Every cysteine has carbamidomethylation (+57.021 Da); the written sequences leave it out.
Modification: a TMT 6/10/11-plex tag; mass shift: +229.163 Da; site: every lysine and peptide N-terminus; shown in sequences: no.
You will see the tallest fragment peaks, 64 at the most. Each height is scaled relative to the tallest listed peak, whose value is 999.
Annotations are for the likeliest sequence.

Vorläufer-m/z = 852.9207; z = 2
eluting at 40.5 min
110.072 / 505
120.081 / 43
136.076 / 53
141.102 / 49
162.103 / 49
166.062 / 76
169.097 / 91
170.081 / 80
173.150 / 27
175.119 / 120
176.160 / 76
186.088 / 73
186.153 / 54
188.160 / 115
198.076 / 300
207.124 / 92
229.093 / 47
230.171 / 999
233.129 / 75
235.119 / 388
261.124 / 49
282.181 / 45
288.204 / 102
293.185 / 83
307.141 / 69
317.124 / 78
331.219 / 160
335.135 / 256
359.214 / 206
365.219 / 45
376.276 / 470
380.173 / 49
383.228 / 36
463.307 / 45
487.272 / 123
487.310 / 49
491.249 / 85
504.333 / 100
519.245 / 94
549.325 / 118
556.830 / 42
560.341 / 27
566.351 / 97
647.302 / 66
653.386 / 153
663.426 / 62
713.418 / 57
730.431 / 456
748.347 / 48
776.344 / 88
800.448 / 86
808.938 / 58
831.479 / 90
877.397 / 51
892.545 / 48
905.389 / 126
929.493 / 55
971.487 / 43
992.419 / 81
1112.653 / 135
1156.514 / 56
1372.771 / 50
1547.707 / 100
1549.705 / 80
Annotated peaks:
| m/z | ion |
|---|---|
| 376.276 | y(1) +K |
| 566.351 | y(2) +W(kyn) |
| 713.418 | y(3) +F |
| 800.448 | y(4) +S |
| 929.493 | y(5) +E |
| 359.214 | b(1) +E |
| 519.245 | b(2) +C |
| 647.302 | b(3) +Q |
| 776.344 | b(4) +E |
| 905.389 | b(5) +E |
| 992.419 | b(6) +S |
| 549.325 | y(2)-17 |
| 331.219 | a(1) |
| 491.249 | a(2) |
| 748.347 | a(4) |
| 877.397 | a(5) |
| 120.081 | imm(F) |
| 230.171 | whole tag |
Proposed peptides:
#1 ECQEESFW(kyn)K [90%]
Mods: oxidation to kynurenine on W8; Formula: C69[13C]8H115N15[15N]2O24S; Precursor error: +2.2 ppm; Cleavages seen: 8 of 8; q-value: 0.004; Source protein: OCIA domain-containing protein 2 (Ociad2, Q9D8W7); Location: 45-53; Precursor neutral mass: 1703.827 Da; Residues the ladder does not order: none

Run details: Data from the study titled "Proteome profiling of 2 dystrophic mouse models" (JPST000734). Sample origin: Mus musculus. Sample details: strain: C57BL/6 background; material: tibialis anterior muscle; health: mixed: healthy and Duchenne muscular dystrophy models; time: 16 weeks of age; multiplexed genotypes: wild type, mdx, mdx52 (3 mice each); fraction: IEF fraction 33. The protein sample was treated with trypsin for digestion. The measurements used Q Exactive as the mass spectrometer and HCD for fragmentation.